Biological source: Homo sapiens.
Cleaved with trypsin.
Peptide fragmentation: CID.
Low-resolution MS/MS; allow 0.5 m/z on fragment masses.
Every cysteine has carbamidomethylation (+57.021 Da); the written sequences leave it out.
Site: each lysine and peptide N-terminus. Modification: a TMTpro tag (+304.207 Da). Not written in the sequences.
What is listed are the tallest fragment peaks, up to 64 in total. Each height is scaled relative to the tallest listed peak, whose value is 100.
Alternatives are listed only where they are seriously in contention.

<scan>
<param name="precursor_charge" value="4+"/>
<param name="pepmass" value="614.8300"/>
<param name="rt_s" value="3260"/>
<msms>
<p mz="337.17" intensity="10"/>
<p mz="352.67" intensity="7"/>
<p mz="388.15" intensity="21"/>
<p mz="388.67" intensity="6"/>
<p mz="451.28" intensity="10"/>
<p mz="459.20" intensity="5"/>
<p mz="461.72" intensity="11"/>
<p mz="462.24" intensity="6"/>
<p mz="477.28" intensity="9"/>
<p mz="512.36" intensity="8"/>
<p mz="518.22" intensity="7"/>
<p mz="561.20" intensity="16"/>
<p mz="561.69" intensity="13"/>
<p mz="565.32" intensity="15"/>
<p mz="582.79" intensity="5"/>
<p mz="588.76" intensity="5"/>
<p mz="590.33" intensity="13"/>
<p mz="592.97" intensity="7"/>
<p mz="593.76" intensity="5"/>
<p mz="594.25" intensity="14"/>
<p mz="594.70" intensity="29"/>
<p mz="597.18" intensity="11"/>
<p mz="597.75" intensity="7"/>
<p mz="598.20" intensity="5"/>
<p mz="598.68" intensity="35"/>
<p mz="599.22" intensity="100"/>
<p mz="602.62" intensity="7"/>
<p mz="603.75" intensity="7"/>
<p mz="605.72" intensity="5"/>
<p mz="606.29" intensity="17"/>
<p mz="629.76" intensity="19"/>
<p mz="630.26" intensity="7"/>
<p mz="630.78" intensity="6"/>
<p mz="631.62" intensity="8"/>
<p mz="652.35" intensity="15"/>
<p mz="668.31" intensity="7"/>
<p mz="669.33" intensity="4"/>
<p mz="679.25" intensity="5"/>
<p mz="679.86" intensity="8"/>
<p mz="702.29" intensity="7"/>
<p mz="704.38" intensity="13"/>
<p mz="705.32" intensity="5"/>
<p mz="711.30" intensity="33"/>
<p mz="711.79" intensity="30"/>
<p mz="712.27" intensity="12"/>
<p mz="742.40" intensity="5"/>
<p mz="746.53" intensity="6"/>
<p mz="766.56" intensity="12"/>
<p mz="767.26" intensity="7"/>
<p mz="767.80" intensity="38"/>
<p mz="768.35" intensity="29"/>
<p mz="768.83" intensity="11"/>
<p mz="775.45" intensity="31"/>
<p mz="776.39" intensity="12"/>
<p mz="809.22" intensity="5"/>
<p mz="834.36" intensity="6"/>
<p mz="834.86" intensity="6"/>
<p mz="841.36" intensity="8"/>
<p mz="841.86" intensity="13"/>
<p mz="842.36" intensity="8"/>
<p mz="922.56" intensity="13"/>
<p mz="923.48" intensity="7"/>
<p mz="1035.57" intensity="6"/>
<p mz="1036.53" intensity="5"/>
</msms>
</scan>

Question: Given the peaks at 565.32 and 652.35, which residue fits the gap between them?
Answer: That is a gap of 87.03, so it matches serine (S) (residue mass 87.03).

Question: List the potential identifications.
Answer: ATLNAFLYHM[+15.9949]GQHSNK
How sure: 0.99

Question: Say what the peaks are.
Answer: 388.15: b5^2, 451.28: y1, 461.72: b6^2, 477.28: b2, 561.20: y7^2 or y11^3, 565.32: y2, 590.33: b3, 629.76: y8^2, 652.35: y3, 668.31: b9^2, 704.38: b4, 705.32: b4+i, 711.30: y9^2, 767.80: y10^2, 775.45: b5, 776.39: b5+i, 834.36: b12^2, 841.86: y11^2, 922.56: b6, 923.48: b6+i, 1035.57: b7